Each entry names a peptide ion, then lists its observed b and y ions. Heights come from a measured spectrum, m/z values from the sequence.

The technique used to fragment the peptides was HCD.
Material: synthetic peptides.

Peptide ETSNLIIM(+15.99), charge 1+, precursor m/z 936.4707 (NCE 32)
166.053 : 36% [y(1)]
231.098 : 8% [b(2)]
279.137 : 64% [y(2)]
392.221 : 11% [y(3)]
432.173 : 33% [b(4)]
545.257 : 100% [b(5)]
658.341 : 27% [b(6)]

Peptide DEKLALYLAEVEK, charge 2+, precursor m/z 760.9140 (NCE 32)
147.113 : 22% [y(1)]
245.077 : 12% [b(2)]
276.155 : 21% [y(2)]
373.172 : 21% [b(3)]
375.224 : 24% [y(3)]
486.256 : 65% [b(4)]
504.266 : 19% [y(4)]
557.293 : 31% [b(5)]
575.304 : 35% [y(5)]
638.879 : 28% [y(11)(2+)]
670.377 : 15% [b(6)]
688.388 : 28% [y(6)]
703.401 : 11% [y(12)(2+)]
833.440 : 9% [b(7)]
851.451 : 58% [y(7)]
946.524 : 8% [b(8)]
964.535 : 52% [y(8)]
1017.562 : 6% [b(9)]
1035.572 : 100% [y(9)]
1146.604 : 6% [b(10)]
1148.656 : 56% [y(10)]
1276.751 : 3% [y(11)]

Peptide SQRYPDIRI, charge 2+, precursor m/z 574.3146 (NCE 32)
132.102 : 2% [y(1)]
216.098 : 3% [b(2)]
288.203 : 35% [y(2)]
372.199 : 6% [b(3)]
401.287 : 76% [y(3)]
508.767 : 5% [b(8)(2+)]
535.262 : 2% [b(4)]
613.367 : 5% [y(5)]
747.342 : 100% [b(6)]
776.430 : 5% [y(6)]
860.426 : 3% [b(7)]

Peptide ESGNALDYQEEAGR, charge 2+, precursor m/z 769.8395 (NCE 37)
175.119 : 15% [y(1)]
217.082 : 5% [b(2)]
232.140 : 13% [y(2)]
274.103 : 1% [b(3)]
303.178 : 34% [y(3)]
388.146 : 3% [b(4)]
432.220 : 24% [y(4)]
459.183 : 7% [b(5)]
561.263 : 24% [y(5)]
689.321 : 26% [y(6)]
852.385 : 92% [y(7)]
967.412 : 100% [y(8)]
1080.496 : 60% [y(9)]
1151.533 : 23% [y(10)]
1265.576 : 5% [y(11)]
1322.597 : 6% [y(12)]

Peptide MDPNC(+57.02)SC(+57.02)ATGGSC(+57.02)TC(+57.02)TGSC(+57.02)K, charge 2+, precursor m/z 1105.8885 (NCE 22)
451.197 : 3% [y(4)]
458.170 : 2% [b(4)]
552.245 : 2% [y(5)]
618.201 : 3% [b(5)]
705.233 : 3% [b(6)]
712.275 : 2% [y(6)]
813.323 : 2% [y(7)]
865.264 : 2% [b(7)]
936.301 : 5% [b(8)]
973.354 : 3% [y(8)]
982.855 : 100% [y(18)(2+)]
1037.349 : 5% [b(9)]
1040.368 : 3% [y(19)(2+)]
1060.386 : 3% [y(9)]
1094.370 : 2% [b(10)]
1117.407 : 5% [y(10)]
1174.429 : 10% [y(11)]
1275.476 : 9% [y(12)]
1346.513 : 5% [y(13)]
1506.544 : 6% [y(14)]
1593.576 : 5% [y(15)]
1753.607 : 4% [y(16)]

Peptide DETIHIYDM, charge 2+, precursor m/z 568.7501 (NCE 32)
150.058 : 100% [y(1)]
245.077 : 60% [b(2)]
265.085 : 72% [y(2)]
346.124 : 17% [b(3)]
428.149 : 3% [y(3)]
459.209 : 3% [b(4)]
541.233 : 3% [y(4)]
596.267 : 91% [b(5)]
678.292 : 24% [y(5)]
709.352 : 59% [b(6)]
791.376 : 8% [y(6)]
872.415 : 20% [b(7)]
892.423 : 30% [y(7)]
987.442 : 47% [b(8)]

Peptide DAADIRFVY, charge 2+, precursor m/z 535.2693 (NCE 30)
182.081 : 58% [y(1)]
187.071 : 100% [b(2)]
258.108 : 18% [b(3)]
281.150 : 5% [y(2)]
321.664 : 5% [b(6)(2+)]
373.135 : 13% [b(4)]
395.198 : 3% [b(7)(2+)]
584.319 : 23% [y(4)]
642.321 : 15% [b(6)]
697.403 : 64% [y(5)]
789.389 : 30% [b(7)]
812.430 : 67% [y(6)]
883.467 : 70% [y(7)]
888.457 : 33% [b(8)]
954.504 : 1% [y(8)]

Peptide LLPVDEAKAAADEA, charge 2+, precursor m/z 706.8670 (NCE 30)
219.098 : 5% [y(2)]
227.175 : 17% [b(2)]
324.228 : 3% [b(3)]
334.124 : 4% [y(3)]
405.162 : 3% [y(4)]
547.236 : 2% [y(6)]
593.783 : 100% [y(12)(2+)]
650.325 : 4% [y(13)(2+)]
675.331 : 7% [y(7)]
746.368 : 9% [y(8)]
875.411 : 6% [y(9)]
990.437 : 38% [y(10)]
1089.506 : 11% [y(11)]
1186.559 : 27% [y(12)]

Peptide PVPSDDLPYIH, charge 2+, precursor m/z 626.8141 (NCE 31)
156.077 : 100% [y(1)]
197.128 : 25% [b(2)]
269.161 : 8% [y(2)]
496.240 : 7% [b(5)]
528.753 : 68% [y(9)(2+)]
578.288 : 4% [y(10)(2+)]
642.361 : 8% [y(5)]
757.388 : 5% [y(6)]
872.415 : 8% [y(7)]
959.447 : 15% [y(8)]
1056.500 : 39% [y(9)]

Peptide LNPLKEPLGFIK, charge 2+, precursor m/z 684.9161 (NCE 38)
147.113 : 37% [y(1)]
228.134 : 66% [b(2)]
260.197 : 22% [y(2)]
325.187 : 18% [b(3)]
407.265 : 7% [y(3)]
438.271 : 2% [b(4)]
464.287 : 24% [y(4)]
466.284 : 10% [y(8)(2+)]
522.826 : 5% [y(9)(2+)]
571.353 : 33% [y(10)(2+)]
577.371 : 5% [y(5)]
628.374 : 4% [y(11)(2+)]
674.424 : 100% [y(6)]
695.409 : 5% [b(6)]
803.466 : 32% [y(7)]
931.561 : 44% [y(8)]
962.567 : 2% [b(9)]
1044.645 : 16% [y(9)]
1109.635 : 2% [b(10)]
1141.698 : 22% [y(10)]

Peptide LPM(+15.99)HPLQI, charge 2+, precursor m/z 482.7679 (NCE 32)
132.102 : 48% [y(1)]
211.144 : 27% [b(2)]
260.160 : 46% [y(2)]
296.649 : 24% [b(5)(2+)]
353.191 : 13% [b(6)(2+)]
358.180 : 2% [b(3)]
373.245 : 2% [y(3)]
417.221 : 30% [b(7)(2+)]
426.226 : 40% [y(7)(2+)]
470.297 : 36% [y(4)]
495.238 : 81% [b(4)]
592.291 : 100% [b(5)]
607.356 : 8% [y(5)]
705.375 : 83% [b(6)]
754.392 : 14% [y(6)]
833.434 : 25% [b(7)]
851.444 : 47% [y(7)]

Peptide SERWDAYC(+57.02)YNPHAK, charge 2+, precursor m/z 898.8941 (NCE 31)
147.113 : 3% [y(1)]
217.082 : 4% [b(2)]
218.150 : 18% [y(2)]
355.209 : 16% [y(3)]
373.183 : 13% [b(3)]
452.262 : 81% [y(4)]
534.714 : 8% [b(8)(2+)]
559.262 : 5% [b(4)]
566.305 : 9% [y(5)]
616.245 : 5% [b(9)(2+)]
673.267 : 13% [b(10)(2+)]
674.289 : 46% [b(5)]
721.793 : 10% [b(11)(2+)]
729.368 : 6% [y(6)]
745.326 : 13% [b(6)]
790.323 : 52% [b(12)(2+)]
825.841 : 44% [b(13)(2+)]
855.378 : 4% [y(13)(2+)]
889.398 : 9% [y(7)]
908.390 : 25% [b(7)]
1052.462 : 6% [y(8)]
1068.420 : 16% [b(8)]
1123.499 : 17% [y(9)]
1231.484 : 16% [b(9)]
1238.526 : 4% [y(10)]
1345.527 : 100% [b(10)]
1424.605 : 4% [y(11)]
1442.579 : 3% [b(11)]
1579.638 : 4% [b(12)]